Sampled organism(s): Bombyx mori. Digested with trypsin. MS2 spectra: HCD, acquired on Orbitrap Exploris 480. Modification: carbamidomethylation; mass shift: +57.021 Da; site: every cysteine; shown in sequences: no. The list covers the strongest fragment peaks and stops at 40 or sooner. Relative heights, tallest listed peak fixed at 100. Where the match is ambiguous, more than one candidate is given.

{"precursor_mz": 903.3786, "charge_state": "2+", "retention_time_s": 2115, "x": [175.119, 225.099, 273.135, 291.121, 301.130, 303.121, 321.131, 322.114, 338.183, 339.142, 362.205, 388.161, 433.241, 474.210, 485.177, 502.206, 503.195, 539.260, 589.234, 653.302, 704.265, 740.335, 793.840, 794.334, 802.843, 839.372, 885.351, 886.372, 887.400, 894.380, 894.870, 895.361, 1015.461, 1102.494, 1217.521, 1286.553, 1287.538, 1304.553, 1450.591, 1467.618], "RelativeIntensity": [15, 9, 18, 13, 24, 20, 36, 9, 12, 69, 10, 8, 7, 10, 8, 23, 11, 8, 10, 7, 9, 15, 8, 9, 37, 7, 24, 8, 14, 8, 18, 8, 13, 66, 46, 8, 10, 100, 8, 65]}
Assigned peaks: 175.12 y1; 338.18 y2; 539.26 y4; 653.30 y5; 740.34 y6; 887.40 y7; 1015.46 y8; 1102.49 y9; 1217.52 y10; 1304.55 y11; 1467.62 y12; 802.84 y13(2+); 339.14 b3; 502.21 b4; 589.23 b5; 704.27 b6; 1286.55 y11-H2O; 1287.54 y11-NH3; 1450.59 y12-NH3; 793.84 y13-H2O(2+); 794.33 y13-NH3(2+); 321.13 b3-H2O; 322.11 b3-NH3; 485.18 b4-NH3; 474.21 a4; 894.38 parent-H2O(2+); 894.87 parent-NH3(2+); 225.10 internal SH; 273.14 internal HY-CO; 301.13 internal HY; 388.16 internal SHY
Suggested sequence: NSHYSN(deam)SQFSNSNYR
Confidence in the match: very high, 99%
Modifications: deamidation on N6; Monoisotopic mass: 1804.7401 Da; Precursor mass error: +1.4 ppm; Cleavages seen: 12 of 14; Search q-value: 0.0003; Precursor neutral mass: 1804.743 Da; Residues the ladder does not order: N1-S2, S12-N13